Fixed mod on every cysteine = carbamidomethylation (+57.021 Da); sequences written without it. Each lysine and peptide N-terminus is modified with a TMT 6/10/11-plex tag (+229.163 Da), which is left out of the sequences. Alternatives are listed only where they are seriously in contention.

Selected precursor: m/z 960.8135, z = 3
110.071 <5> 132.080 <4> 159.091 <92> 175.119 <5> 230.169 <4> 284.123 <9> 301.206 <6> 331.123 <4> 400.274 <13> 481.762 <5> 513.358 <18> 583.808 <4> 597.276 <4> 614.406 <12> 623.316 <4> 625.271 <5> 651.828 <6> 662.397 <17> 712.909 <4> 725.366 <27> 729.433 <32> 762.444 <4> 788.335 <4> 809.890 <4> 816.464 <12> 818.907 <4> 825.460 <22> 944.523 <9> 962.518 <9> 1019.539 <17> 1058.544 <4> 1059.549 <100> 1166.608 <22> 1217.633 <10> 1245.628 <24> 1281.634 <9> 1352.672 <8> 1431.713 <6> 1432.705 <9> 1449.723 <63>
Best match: AVLTDSQDWWPADFGHYGGLFIR [confident]
PTMs: only the fixed ones
Molecular formula: C133[13C]4H191N32[15N]O36
Intensity explained: 94%
Cleavages seen: 18 of 22
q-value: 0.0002
From protein: Catalase-peroxidase (katG, G0SFS6)
Location: 65-87
Organism: Chaetomium thermophilum
Observed mass: 2879.419 Da
Stretches of unproven order: G18-I22
Fragment matches: y(1) (175.119), y(6) (662.397), y(7) (825.460), y(8) (962.518), y(8)^2 (481.762), y(9) (1019.539), y(10) (1166.608), y(10)^2 (583.808), y(11) (1281.634), y(12) (1352.672), y(13) (1449.723), y(13)^2 (725.366), b(1) (301.206), b(2) (400.274), b(3) (513.358), b(4) (614.406), b(5) (729.433), b(6) (816.464), b(7) (944.523), b(8) (1059.549), b(9) (1245.628), b(10) (1431.713), y(13)-17 (1432.705), y(14)-17^2 (809.890), a(9) (1217.633), int PAD (284.123), int DSQ (331.123), int PADFGH (625.271), imm(H) (110.071), imm(W) (159.091), tag ion (230.169)

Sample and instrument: In terms of species, the sample is from Thermochaetoides thermophila. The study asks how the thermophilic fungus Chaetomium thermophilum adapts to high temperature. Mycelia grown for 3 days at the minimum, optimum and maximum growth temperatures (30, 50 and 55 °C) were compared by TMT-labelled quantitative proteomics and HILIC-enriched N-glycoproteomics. The sample: strain: CGMCC 3.17990; material: mycelium; medium: CCM medium; time: 3 days growth; temperature: 30, 50 and 55 °C mixed in one TMT set; fraction: 14. Digested with trypsin. The measurements used Q Exactive Plus as the mass spectrometer and HCD for fragmentation.